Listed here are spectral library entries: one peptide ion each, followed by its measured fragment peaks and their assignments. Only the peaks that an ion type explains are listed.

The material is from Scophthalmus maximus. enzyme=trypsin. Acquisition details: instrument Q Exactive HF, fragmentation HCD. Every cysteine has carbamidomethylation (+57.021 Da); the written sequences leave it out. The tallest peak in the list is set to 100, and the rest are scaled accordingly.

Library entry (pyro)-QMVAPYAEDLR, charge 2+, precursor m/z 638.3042
m/z 136.0755 int 15 ion Y immonium
m/z 175.1196 int 18 ion y1+
m/z 288.2028 int 32 ion y2+
m/z 314.1537 int 16 ion a3+
m/z 342.1483 int 45 ion b3+
m/z 413.1838 int 8 ion b4+
m/z 432.2167 int 32 ion y7++
m/z 576.2300 int 6 ion int PYAED
m/z 603.3107 int 24 ion y5+
m/z 629.7982 int 8 ion prec-NH3++
m/z 766.3702 int 19 ion y6+
m/z 863.4255 int 100 ion y7+
m/z 934.4730 int 25 ion y8+
Estimated confidence: very strong

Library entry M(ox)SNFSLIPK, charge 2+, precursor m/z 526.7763
m/z 120.0811 int 18 ion F immonium
m/z 129.1026 int 36 ion y1-H2O+
m/z 130.0860 int 13 ion y1-NH3+
m/z 147.1129 int 20 ion y1+
m/z 171.0764 int 12 ion b2-CH4SO+
m/z 207.0801 int 9 ion a2+
m/z 235.0748 int 14 ion b2+
m/z 244.1656 int 100 ion y2+
m/z 357.2527 int 8 ion y3+
m/z 557.3691 int 9 ion y5+
m/z 704.4343 int 11 ion y6+
m/z 801.4495 int 12 ion y7-NH3+
m/z 818.4807 int 11 ion y7+
m/z 888.4807 int 13 ion y8-NH3+
Estimated confidence: very strong